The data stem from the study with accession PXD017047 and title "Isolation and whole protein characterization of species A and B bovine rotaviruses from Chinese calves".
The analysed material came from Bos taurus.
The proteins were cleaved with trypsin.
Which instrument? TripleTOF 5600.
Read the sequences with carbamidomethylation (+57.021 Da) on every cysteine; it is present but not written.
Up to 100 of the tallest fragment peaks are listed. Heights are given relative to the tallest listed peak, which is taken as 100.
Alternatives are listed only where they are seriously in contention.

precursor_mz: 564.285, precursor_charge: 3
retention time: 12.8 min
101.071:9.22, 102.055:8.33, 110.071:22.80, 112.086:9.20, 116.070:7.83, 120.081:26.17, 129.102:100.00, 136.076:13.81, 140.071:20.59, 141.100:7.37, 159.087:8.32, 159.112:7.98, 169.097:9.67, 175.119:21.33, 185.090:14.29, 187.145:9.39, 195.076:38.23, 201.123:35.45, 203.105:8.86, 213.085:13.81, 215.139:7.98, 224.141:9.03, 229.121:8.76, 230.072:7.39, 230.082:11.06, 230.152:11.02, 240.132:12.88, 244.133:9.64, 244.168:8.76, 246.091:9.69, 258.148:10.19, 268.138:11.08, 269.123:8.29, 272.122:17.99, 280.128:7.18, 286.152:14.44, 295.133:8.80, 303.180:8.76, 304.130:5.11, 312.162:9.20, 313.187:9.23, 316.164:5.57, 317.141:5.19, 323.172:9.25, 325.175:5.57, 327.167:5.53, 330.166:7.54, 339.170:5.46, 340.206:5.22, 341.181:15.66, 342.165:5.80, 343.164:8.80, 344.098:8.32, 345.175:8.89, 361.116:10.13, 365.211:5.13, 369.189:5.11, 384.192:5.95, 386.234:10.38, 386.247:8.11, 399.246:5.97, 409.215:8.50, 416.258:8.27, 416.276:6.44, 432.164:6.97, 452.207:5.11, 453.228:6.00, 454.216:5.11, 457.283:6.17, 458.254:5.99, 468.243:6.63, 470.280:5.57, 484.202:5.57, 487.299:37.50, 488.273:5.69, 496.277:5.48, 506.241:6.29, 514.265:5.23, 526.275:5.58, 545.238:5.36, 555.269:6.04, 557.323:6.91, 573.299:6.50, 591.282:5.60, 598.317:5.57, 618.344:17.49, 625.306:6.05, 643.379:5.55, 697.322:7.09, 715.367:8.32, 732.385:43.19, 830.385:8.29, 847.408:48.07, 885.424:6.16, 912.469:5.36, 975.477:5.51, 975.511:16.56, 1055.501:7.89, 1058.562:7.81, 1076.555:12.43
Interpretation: ETGVDLTKDNMALQR
P(correct): 0.99
Calculated mass: 1689.8356 Da | Explained intensity: 32% | Bonds covered: 9 of 14 | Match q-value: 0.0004 | Taxon: Bos taurus | Order taken from the database: E1-L6
Annotated peaks: 847.408 [y7] | 732.385 [y6] | 487.299 [y4] | 175.119 [y1] | 618.344 [y5] | 975.511 [y8] | 286.152 [y2-17] | 213.085 [b2-18] | 1076.555 [y9] | 258.148 [int(TGV)] | 361.116 [int(DNM)] | 313.187 [int(ALQ)] | 101.071 [imm Q] | 345.175 [int(TKD)] | 203.105 [a2] | 303.180 [y2] | 102.055 [a1] | 715.367 [y6-17] | 830.385 [y7-17] | 416.258 [y3] | 1055.501 [b10-18] | 1058.562 [y9-18] | 330.166 [int(DLT)] | 470.280 [y4-17] | 484.202 [b5-18] | 327.167 [int(TKD-18)]